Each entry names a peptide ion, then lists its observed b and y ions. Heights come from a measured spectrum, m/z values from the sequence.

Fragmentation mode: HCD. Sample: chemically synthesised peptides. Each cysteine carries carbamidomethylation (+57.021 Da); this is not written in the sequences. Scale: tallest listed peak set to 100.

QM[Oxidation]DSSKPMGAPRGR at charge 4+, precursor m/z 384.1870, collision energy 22
276.101 / 1 (b2)
281.154 / 41 (y8+++)
307.180 / 7 (y6++)
323.852 / 3 (y9+++)
347.147 / 1 (b6++)
352.863 / 7 (y10+++)
372.700 / 12 (y7++)
381.873 / 30 (y11+++)
391.128 / 1 (b3)
395.674 / 1 (b7++)
420.216 / 85 (y12+++)
421.227 / 100 (y8++)
469.227 / 9 (y13+++)
478.160 / 1 (b4)
528.790 / 3 (y10++)
565.192 / 1 (b5)
572.306 / 1 (y11++)
629.820 / 1 (y12++)
693.287 / 1 (b6)

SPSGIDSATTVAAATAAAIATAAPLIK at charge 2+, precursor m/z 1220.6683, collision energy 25
260.197 / 4 (y2)
470.334 / 69 (y4)
541.371 / 22 (y5)
557.257 / 11 (b6)
612.408 / 10 (y6)
644.289 / 6 (b7)
713.456 / 17 (y7)
715.326 / 16 (b8)
784.493 / 40 (y8)
816.373 / 24 (b9)
897.577 / 21 (y9)
917.421 / 11 (b10)
968.614 / 18 (y10)
1016.490 / 39 (b11)
1039.651 / 32 (y11)
1087.527 / 30 (b12)
1110.688 / 24 (y12)
1158.564 / 26 (b13)
1211.736 / 67 (y13)
1229.601 / 15 (b14)
1282.773 / 49 (y14)
1330.649 / 8 (b15)
1353.810 / 47 (y15)
1424.847 / 100 (y16)
1523.916 / 19 (y17)
1543.760 / 7 (b18)
1624.963 / 17 (y18)
1656.844 / 6 (b19)
1726.011 / 18 (y19)
1884.080 / 8 (y21)

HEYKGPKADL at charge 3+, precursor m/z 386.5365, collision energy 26
132.102 / 23 (y1)
247.129 / 6 (y2)
267.109 / 44 (b2)
272.160 / 7 (y5++)
279.637 / 5 (b4++)
300.671 / 6 (y6++)
308.148 / 14 (b5++)
318.166 / 1 (y3)
356.674 / 2 (b6++)
364.719 / 2 (y7++)
420.722 / 16 (b7++)
430.172 / 19 (b3)
446.250 / 10 (y8++)
446.261 / 10 (y4)
456.240 / 16 (b8++)
510.772 / 3 (y9++)
513.754 / 100 (b9++)
543.314 / 16 (y5)
558.267 / 8 (b4)
600.335 / 23 (y6)
615.289 / 3 (b5)
728.430 / 1 (y7)
840.436 / 1 (b7)

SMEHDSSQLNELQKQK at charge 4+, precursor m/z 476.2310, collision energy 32
147.113 / 70 (y1)
219.080 / 34 (b2)
275.171 / 47 (y2)
300.608 / 11 (b5++)
322.708 / 20 (y5++)
344.124 / 8 (b6++)
387.229 / 14 (y6++)
387.640 / 9 (b7++)
403.266 / 56 (y3)
444.251 / 82 (y7++)
451.669 / 6 (b8++)
485.181 / 10 (b4)
500.793 / 100 (y8++)
508.211 / 3 (b9++)
518.934 / 51 (y13+++)
531.325 / 78 (y4)
561.948 / 31 (y14+++)
564.822 / 21 (y9++)
600.208 / 35 (b5)
605.628 / 39 (y15+++)
608.338 / 23 (y10++)
629.754 / 4 (b11++)
644.409 / 89 (y5)
651.854 / 24 (y11++)
687.240 / 35 (b6)
709.368 / 58 (y12++)
773.452 / 67 (y6)
774.272 / 19 (b7)
777.897 / 20 (y13++)
842.418 / 3 (y14++)
887.495 / 79 (y7)
902.331 / 27 (b8)
1000.579 / 18 (y8)
1015.415 / 4 (b9)

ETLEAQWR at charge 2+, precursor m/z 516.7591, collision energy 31
175.119 / 49 (y1)
231.098 / 19 (b2)
361.198 / 27 (y2)
489.257 / 34 (y3)
560.294 / 100 (y4)
689.337 / 79 (y5)
802.421 / 39 (y6)
903.468 / 11 (y7)

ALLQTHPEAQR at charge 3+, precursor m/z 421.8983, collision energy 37
175.119 / 11 (y1)
185.128 / 11 (b2)
298.213 / 1 (b3)
300.659 / 6 (y5++)
303.178 / 2 (y2)
369.188 / 8 (y6++)
374.215 / 16 (y3)
419.712 / 2 (y7++)
481.259 / 1 (b9++)
483.741 / 1 (y8++)
503.257 / 7 (y4)
540.283 / 4 (y9++)
600.310 / 100 (y5)
737.369 / 13 (y6)
838.417 / 14 (y7)
966.475 / 2 (y8)
1079.559 / 1 (y9)